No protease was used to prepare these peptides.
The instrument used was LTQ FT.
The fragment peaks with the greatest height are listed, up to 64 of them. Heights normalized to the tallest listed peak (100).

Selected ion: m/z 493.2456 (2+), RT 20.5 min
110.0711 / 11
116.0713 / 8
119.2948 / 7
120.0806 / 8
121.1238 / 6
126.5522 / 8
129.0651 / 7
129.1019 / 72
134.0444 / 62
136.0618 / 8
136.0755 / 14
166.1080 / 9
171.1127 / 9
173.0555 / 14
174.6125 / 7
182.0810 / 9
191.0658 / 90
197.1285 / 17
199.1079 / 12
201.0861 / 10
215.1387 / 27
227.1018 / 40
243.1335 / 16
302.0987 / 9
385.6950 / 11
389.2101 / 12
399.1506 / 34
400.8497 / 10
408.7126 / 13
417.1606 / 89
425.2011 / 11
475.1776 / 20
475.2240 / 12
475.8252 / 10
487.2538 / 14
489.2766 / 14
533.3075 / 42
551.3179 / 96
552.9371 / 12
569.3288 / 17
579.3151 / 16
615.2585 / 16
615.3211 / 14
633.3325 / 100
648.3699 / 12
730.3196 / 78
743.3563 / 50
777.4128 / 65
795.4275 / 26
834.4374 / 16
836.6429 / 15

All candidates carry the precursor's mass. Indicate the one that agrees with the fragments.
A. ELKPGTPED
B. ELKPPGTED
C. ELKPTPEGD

The answer is ELKPTPEGD, option C.

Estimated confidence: firm
Interpreted peaks: 134.0444: y1, 191.0658: y2, 417.1606: y4, 615.2585: y6, 743.3563: y7, 243.1335: b2, 569.3288: b5, 795.4275: b7, 173.0555: y2-18, 302.0987: y3-18, 399.1506: y4-18, 551.3179: b5-18, 648.3699: b6-18, 777.4128: b7-18, 389.2101: b7-18^2+, 834.4374: b8-18, 215.1387: a2, 171.1127: internal PT-28, 199.1079: internal PT, 227.1018: internal PE, 425.2011: internal PTPE